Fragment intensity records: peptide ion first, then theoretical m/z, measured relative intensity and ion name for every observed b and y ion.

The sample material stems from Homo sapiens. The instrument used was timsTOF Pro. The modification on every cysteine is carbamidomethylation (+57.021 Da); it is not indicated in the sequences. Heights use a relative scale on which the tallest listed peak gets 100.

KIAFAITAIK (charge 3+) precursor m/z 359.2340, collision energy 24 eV
331.23	100	y3
373.23	23	b7^2
432.28	64	y4
460.29	25	b4
531.33	64	b5

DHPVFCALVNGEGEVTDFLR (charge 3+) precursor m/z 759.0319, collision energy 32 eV
253.09	74	b2
414.18	100	b7^2
435.27	17	y3
449.21	46	b4
470.72	48	b8^2
520.26	11	b9^2
533.26	52	y9^2
550.30	28	y4
561.77	71	y10^2
596.28	62	b5
605.79	39	b11^2
618.80	52	y11^2
651.35	59	y5
724.87	39	y13^2
750.41	48	y6
756.31	42	b6
763.34	51	b14^2
827.35	38	b7
879.46	27	y7
913.94	62	y16^2
936.48	48	y8
940.43	75	b8
1039.50	46	b9
1122.54	25	y10
1236.59	80	y11

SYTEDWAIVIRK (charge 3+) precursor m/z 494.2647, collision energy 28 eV
251.10	85	b2
314.73	92	y5^2
416.30	78	y3
443.29	71	y7^2
500.80	66	y8^2
515.37	50	y4
565.32	86	y9^2
615.85	70	y10^2
628.45	100	y5
699.49	39	y6
853.34	62	b7
885.57	55	y7
1129.64	36	y9

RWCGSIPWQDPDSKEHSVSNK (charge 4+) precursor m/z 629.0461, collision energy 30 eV
348.19	38	y3
464.75	6	y8^2
508.26	51	y9^2
534.29	29	y5
560.24	25	b4
614.30	63	y11^2
647.27	51	b5
671.82	73	y12^2
735.84	79	y13^2
760.36	100	b6
793.35	25	b13^2
800.39	18	y7
828.88	57	y14^2
877.41	28	y15^2
1015.52	7	y9
1043.49	38	b8
1342.62	29	y12

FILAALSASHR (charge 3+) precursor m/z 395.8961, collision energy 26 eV
261.16	9	b2
399.21	96	y3
470.25	85	y4
516.32	88	b5
557.28	100	y5
670.36	58	y6
741.40	69	y7
812.44	57	y8

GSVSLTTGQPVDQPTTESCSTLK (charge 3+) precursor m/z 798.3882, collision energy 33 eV
444.25	100	b5
545.29	66	b6
562.27	75	y10^2
608.31	54	y5
781.87	72	y14^2
824.38	35	y7
924.94	71	y17^2
925.43	50	y8
1026.48	70	y9
1032.00	47	y19^2
1123.53	17	y10
1465.68	57	y13

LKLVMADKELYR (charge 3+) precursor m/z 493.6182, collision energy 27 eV
355.27	57	b3
451.27	68	y3
454.34	80	b4
513.26	44	y8^2
562.79	61	y9^2
580.31	34	y4
619.33	100	y10^2
683.38	59	y11^2
823.43	18	y6
894.47	16	y7
1025.51	21	y8
1124.58	65	y9

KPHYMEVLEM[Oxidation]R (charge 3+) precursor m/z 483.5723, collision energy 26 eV
282.64	46	y4^2
322.15	14	y2
363.21	36	b3
393.68	42	b6^2
451.20	59	y3
526.28	34	b4
564.28	100	y4
564.28	73	b9^2
657.32	48	b5
663.35	27	y5
786.36	46	b6
792.39	47	y6
885.43	28	b7
923.43	31	y7

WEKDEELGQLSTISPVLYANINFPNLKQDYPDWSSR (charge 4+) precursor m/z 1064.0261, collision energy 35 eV
444.22	35	b3
535.26	37	y4
558.25	100	b9^2
614.80	57	b10^2
658.31	41	b11^2
688.29	13	b5
708.84	54	b12^2
747.34	76	y6
765.38	41	b13^2
803.39	54	y13^2
808.89	64	b14^2
817.34	32	b6
857.42	48	b15^2
906.95	57	b16^2
910.41	23	y7
930.42	30	b7
933.94	48	y15^2
987.44	25	b8
990.48	27	y16^2
1045.03	6	b18^2
1083.02	47	y18^2
1115.50	14	b9
1164.56	56	y19^2
1228.58	32	b10
1270.63	40	y21^2
1281.59	40	y10
1315.62	7	b11
1319.16	33	y22^2
1362.67	52	y23^2

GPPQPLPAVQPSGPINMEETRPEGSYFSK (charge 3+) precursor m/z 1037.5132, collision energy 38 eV
252.13	60	b3
380.19	100	b4
477.25	22	b5
535.77	50	y9^2
590.33	34	b6
650.81	79	y11^2
687.38	41	b7
688.33	59	y6
758.42	68	b8
857.49	43	b9
942.94	70	y16^2
1127.53	37	y20^2
1226.65	9	b13
1261.10	92	y23^2
1366.17	93	y25^2
1478.73	68	y27^2
1674.74	50	y14